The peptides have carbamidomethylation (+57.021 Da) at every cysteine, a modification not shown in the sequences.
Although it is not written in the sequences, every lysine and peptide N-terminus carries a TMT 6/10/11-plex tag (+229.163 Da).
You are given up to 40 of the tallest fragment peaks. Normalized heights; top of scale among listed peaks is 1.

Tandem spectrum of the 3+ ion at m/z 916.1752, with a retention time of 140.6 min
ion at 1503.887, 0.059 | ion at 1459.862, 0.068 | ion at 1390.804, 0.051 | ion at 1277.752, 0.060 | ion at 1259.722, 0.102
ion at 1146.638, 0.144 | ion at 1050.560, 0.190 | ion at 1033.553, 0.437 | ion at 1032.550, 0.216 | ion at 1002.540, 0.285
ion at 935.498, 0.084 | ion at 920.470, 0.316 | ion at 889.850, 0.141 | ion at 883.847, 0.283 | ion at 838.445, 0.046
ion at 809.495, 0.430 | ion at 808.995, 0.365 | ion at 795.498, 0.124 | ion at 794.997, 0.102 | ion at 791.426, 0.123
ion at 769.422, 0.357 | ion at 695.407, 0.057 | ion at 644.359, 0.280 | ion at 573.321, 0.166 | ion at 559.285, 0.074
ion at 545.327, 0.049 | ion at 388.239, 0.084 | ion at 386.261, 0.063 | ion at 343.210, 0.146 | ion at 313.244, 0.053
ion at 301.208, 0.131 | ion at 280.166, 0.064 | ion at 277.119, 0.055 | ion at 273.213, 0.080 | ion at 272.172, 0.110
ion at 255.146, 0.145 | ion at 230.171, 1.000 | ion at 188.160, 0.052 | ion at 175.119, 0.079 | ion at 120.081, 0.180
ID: ASGQAFELILKPPS[Phospho]PISEAPR [near certain]
PTMs: phosphorylation on S14; Error: +6.0 ppm; Share of listed intensity explained: 77%; Cleavages seen: 15 of 20; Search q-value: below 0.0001; From protein: Stathmin-2 (Stmn2, P55821); Species: Mus musculus; Order not fixed by the main ion series: G3-Q4, P12-S14, P15-I16, S17-E18
Assigned peaks: intact tag = 230.17, b_8 = 1033.55, b_11^2 M+1 = 809.50, b_11^2 = 809.00, y_7 = 769.42, b_7 = 920.47, b_5 = 644.36, y_10-H3PO4 = 1032.55, imm. F = 120.08, b_4 = 573.32, y_3 = 343.21, y_2-NH3 = 255.15, b_9 = 1146.64, b_1 = 301.21, b_6 = 791.43, y_2 = 272.17, b_10 = 1259.72, y_9-H3PO4 = 935.50, b_2 = 388.24, a_1 = 273.21, y_1 = 175.12, y_5 = 559.29, y_11-H3PO4^2 = 695.41, int(FE) = 277.12, a_4 = 545.33, y_8-H3PO4 = 838.45

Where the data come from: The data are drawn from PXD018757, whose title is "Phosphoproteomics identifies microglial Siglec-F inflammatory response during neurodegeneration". The sample was sourced from Mus musculus. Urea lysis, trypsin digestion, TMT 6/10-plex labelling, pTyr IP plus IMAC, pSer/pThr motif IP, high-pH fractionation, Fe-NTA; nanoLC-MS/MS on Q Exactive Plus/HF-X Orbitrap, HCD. The sample: method: TMT labelled, phosphopeptide enrichment, LC-MS/MS. Peptides were generated by digestion with trypsin. Dissociation method: HCD.